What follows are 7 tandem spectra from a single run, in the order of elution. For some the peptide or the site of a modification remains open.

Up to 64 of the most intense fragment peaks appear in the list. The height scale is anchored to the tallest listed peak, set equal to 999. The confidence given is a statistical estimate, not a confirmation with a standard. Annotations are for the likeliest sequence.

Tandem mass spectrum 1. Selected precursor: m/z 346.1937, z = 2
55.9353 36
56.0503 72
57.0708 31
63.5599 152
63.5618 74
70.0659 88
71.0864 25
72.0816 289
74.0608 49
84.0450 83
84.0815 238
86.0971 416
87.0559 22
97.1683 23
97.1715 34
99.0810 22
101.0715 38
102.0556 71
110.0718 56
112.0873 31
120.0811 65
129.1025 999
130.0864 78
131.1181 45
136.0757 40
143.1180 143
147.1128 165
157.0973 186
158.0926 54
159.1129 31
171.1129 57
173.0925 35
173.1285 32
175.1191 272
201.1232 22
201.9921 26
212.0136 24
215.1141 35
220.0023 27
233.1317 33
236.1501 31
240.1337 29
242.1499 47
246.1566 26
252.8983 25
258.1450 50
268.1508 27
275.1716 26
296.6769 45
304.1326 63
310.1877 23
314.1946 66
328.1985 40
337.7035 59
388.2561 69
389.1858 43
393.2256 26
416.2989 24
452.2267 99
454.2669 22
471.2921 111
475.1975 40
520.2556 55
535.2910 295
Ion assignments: none
Possible peptides: unknown

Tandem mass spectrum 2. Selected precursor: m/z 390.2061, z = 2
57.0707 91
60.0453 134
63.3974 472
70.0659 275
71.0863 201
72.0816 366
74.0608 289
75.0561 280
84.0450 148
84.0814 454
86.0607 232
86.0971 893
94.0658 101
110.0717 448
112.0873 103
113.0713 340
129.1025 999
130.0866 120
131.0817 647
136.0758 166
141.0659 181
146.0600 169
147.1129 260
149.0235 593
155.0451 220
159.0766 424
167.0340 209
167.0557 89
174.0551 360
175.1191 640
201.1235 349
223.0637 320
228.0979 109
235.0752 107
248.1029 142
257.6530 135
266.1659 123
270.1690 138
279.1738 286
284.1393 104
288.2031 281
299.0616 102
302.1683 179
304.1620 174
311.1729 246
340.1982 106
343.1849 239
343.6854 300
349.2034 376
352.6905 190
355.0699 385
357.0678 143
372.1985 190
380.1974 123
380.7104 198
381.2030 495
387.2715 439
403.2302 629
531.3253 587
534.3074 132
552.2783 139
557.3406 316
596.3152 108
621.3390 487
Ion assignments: 86.0971 immonium L/I, 131.0817 a2, 175.1191 y1, 381.2030 prec-18^2, 621.3390 y5, 387.2715 y3, 159.0766 b2, 72.0816 immonium V, 557.3406 y5-64, 74.0608 immonium T, 279.1738 y5-64^2, 288.2031 y2, 311.1729 y5^2, 352.6905 y6-18^2, 141.0659 b2-18, 302.1683 y5-18^2, 60.0453 immonium S, 534.3074 y4, 228.0979 b3-18, 112.0873 immonium R-17
Possible peptides:
1. GTSM[+15.9949]VLR	fair

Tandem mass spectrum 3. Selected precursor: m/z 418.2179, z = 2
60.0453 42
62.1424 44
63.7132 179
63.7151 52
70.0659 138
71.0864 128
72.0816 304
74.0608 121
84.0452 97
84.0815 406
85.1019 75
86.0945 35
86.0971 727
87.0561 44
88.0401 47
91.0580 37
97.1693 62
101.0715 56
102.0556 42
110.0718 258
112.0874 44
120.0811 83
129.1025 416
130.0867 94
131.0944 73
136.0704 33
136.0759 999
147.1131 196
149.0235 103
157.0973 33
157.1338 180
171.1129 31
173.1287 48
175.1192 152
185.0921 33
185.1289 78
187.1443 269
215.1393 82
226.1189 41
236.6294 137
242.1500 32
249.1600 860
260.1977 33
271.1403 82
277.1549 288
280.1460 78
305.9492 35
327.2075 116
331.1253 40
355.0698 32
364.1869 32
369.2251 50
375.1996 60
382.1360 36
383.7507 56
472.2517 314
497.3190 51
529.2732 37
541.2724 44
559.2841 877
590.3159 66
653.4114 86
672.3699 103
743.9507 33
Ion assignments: 136.0759 immonium Y, 559.2841 y5, 249.1600 a2, 86.0971 immonium L/I, 472.2517 y4, 277.1549 b2, 175.1192 y1, 70.0659 immonium P, 236.6294 y4^2, 672.3699 y6, 84.0452 immonium E-18, 271.1403 y5-18^2, 280.1460 y5^2, 375.1996 y3, 541.2724 y5-18, 112.0874 immonium R-17, 102.0556 immonium E, 60.0453 immonium S, 157.0973 SP-28 internal, 185.0921 SP internal, 364.1869 b3
Possible peptides:
1. YLSPAER	fair

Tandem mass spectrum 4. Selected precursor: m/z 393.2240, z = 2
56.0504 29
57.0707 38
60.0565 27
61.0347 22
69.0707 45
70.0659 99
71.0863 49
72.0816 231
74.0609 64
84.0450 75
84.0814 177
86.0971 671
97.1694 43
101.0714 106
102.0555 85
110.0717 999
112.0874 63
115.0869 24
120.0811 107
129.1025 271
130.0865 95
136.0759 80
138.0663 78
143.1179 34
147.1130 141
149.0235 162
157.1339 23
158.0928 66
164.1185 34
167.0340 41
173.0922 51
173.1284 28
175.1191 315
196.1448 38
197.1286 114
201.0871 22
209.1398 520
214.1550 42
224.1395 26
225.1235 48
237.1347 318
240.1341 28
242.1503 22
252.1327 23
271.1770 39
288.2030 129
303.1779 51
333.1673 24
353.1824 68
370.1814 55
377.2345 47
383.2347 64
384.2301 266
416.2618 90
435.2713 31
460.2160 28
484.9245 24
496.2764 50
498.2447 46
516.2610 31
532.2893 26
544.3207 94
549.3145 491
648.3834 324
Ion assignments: none
Possible peptides: none found

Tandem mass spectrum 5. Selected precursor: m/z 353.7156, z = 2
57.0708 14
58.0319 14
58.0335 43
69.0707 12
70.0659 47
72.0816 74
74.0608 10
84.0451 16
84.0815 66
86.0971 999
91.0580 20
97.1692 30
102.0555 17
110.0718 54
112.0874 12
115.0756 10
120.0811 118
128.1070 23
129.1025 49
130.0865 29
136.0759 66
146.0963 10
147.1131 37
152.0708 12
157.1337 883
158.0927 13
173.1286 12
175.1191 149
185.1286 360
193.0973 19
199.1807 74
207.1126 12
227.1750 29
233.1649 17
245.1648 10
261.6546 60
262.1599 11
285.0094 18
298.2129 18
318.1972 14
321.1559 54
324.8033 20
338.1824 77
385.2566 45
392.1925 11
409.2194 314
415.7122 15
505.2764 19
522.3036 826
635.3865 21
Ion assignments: none
Possible peptides: no peptide assigned

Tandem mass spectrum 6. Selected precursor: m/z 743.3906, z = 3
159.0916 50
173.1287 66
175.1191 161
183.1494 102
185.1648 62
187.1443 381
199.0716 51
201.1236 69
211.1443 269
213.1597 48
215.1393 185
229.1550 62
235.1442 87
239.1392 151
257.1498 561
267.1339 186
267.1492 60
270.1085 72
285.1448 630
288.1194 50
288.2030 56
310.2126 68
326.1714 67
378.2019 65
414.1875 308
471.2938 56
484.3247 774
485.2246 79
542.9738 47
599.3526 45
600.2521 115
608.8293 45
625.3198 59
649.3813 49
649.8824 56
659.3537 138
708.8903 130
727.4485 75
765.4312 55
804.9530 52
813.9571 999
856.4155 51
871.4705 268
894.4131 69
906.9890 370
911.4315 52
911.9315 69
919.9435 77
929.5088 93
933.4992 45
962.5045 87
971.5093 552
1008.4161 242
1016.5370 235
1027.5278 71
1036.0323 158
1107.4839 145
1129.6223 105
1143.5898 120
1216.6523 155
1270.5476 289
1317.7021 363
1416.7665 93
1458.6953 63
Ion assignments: none
Possible peptides: none found

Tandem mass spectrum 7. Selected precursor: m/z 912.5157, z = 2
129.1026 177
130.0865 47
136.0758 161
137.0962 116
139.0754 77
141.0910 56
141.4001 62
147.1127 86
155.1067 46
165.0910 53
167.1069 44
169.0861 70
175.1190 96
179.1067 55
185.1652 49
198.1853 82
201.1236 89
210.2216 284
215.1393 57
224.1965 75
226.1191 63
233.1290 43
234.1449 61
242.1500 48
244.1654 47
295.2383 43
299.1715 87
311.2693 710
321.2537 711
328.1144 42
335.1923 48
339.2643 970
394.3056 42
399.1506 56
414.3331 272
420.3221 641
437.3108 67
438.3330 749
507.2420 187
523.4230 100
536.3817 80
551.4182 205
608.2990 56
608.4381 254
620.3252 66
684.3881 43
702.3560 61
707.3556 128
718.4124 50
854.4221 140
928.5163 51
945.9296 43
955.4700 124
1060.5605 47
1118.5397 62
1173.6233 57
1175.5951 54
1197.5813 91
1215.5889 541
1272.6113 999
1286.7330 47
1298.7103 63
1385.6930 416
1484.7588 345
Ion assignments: none
Possible peptides: no confident match

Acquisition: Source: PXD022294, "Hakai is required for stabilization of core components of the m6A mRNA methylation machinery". Taxon: Drosophila melanogaster. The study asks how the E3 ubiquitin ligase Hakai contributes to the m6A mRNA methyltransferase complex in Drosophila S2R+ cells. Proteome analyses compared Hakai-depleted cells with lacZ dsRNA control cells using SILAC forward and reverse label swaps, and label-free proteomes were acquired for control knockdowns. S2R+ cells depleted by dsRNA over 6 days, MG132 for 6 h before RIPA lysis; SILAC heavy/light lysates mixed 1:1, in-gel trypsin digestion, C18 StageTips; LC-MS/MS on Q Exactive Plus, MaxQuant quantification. For digestion, trypsin was used. The mass spectrometer used was Q Exactive Plus, with HCD as the fragmentation method.